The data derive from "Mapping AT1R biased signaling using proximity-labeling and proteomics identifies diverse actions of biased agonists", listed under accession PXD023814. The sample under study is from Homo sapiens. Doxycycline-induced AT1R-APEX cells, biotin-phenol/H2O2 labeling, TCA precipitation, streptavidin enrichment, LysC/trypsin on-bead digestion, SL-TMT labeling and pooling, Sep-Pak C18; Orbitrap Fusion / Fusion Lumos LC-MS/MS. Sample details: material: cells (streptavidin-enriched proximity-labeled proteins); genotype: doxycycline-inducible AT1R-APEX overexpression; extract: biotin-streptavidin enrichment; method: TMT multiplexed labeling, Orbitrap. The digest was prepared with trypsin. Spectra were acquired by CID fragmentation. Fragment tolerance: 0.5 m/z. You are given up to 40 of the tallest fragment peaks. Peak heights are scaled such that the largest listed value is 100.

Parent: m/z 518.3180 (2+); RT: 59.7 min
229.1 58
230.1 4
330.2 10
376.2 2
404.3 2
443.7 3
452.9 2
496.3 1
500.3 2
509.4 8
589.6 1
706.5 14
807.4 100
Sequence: [TMT6plex]-VYTITPL, probability 98%
Chemical formula: C47[13C]4H83N8[15N]O13 | Precursor mass error: -0.0 ppm | Share of listed intensity explained: 92% | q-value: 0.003 | Measured neutral mass: 1034.621 Da | Specificity: one end was not made by the enzyme | Residues whose order the peaks leave open: V1-I4, P6-L7
What each peak is:
229.1 58 y2
230.1 4 ?
330.2 10 y3
376.2 2 ?
404.3 2 ?
443.7 3 ?
452.9 2 ?
496.3 1 ?
500.3 2 ?
509.4 8 precursor-H2O 2+
589.6 1 ?
706.5 14 b4
807.4 100 b5